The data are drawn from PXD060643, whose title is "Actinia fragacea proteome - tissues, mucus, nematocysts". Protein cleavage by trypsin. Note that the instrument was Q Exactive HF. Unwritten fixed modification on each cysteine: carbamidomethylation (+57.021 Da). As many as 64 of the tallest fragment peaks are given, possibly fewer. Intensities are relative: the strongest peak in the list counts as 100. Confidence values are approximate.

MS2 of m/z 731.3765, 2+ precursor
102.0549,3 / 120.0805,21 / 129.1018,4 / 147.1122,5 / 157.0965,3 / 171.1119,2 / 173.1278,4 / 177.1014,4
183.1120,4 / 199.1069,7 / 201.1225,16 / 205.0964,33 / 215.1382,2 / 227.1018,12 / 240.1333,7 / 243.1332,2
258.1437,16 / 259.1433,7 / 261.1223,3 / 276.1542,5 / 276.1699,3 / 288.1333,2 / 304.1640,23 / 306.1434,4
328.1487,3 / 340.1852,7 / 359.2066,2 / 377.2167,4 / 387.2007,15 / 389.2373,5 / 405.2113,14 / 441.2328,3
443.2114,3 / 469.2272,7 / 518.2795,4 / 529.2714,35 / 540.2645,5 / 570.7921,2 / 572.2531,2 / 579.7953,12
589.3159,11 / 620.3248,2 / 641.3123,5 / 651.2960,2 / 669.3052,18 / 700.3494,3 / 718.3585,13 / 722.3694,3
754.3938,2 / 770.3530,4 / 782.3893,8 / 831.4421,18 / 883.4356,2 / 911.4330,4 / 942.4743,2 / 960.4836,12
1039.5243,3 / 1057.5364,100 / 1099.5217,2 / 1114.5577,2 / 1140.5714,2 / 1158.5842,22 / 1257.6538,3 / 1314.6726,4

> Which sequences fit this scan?
FGVTPEIEAEIEK (confident)

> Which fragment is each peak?
147.1122	y1
276.1542	y2
389.2373	y3
518.2795	y4
589.3159	y5
718.3585	y6
831.4421	y7
960.4836	y8
1057.5364	y9
529.2714	y9^2+
1158.5842	y10
579.7953	y10^2+
1257.6538	y11
1314.6726	y12
205.0964	b2
304.1640	b3
405.2113	b4
129.1018	y1-H2O
258.1437	y2-H2O
700.3494	y6-H2O
942.4743	y8-H2O
1039.5243	y9-H2O
1140.5714	y10-H2O
570.7921	y10-H2O^2+
620.3248	y11-H2O^2+
387.2007	b4-H2O
177.1014	a2
276.1699	a3
377.2167	a4
722.3694	parent-H2O^2+
157.0965	internal-GV
171.1119	internal-TP-CO
173.1278	internal-VT-CO
183.1120	internal-VT-H2O
199.1069	internal-TP
201.1225	internal-VT
215.1382	internal-EI-CO
227.1018	internal-PE
243.1332	internal-EI
328.1487	internal-TPE
340.1852	internal-PEI
441.2328	internal-TPEI
443.2114	internal-EIEA
469.2272	internal-PEIE
540.2645	internal-PEIEA
669.3052	internal-PEIEAE
102.0549	imm. E
120.0805	imm. F

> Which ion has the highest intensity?
mz=1057.5364; ion=y9; description=the last 9 residues (PEIEAEIEK), charge 1+